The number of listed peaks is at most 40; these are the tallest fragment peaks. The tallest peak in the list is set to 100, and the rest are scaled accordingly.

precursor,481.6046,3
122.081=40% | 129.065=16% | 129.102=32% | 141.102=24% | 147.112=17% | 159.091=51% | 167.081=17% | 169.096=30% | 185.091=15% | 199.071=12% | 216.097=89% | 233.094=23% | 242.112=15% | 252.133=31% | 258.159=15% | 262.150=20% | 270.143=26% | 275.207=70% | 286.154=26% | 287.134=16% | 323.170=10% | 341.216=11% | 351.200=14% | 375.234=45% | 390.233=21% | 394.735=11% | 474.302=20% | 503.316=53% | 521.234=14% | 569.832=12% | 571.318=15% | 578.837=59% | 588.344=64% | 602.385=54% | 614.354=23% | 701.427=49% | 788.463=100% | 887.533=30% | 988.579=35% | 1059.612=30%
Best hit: TNAPATVWVLDKK (confident)
Modified residues: none
Share of listed intensity explained: 69%
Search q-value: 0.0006
Taxon: Spironucleus salmonicida
Precursor neutral mass: 1441.792 Da
Residues whose order the peaks leave open: T1-N2
Peaks accounted for:
m/z 788.463: y6
m/z 216.097: b2
m/z 275.207: y2
m/z 578.837: y10++
m/z 602.385: y5
m/z 503.316: y4
m/z 159.091: Imm-W
m/z 988.579: y8
m/z 129.102: y1-H2O
m/z 252.133: internal PAT-H2O
m/z 1059.612: y9
m/z 169.096: internal AP
m/z 887.533: y7
m/z 286.154: internal VW
m/z 270.143: internal PAT
m/z 141.102: internal AP-CO
m/z 614.354: y11++
m/z 390.233: y3
m/z 147.112: y1
m/z 287.134: b3
m/z 258.159: internal VW-CO
m/z 199.071: b2-NH3
m/z 569.832: y10-H2O++
m/z 394.735: y6++
Another precursor seems to contribute: EMINVLSR (2+, m/z 481.26): y2 262.150, y3 375.234, y4 474.302, y5 588.344, y6 701.427

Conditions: The sample was taken from Spironucleus salmonicida. Experimental condition: extract: native anti-HA co-immunoprecipitation eluate. The protease used was trypsin. The data come from Orbitrap Fusion Lumos.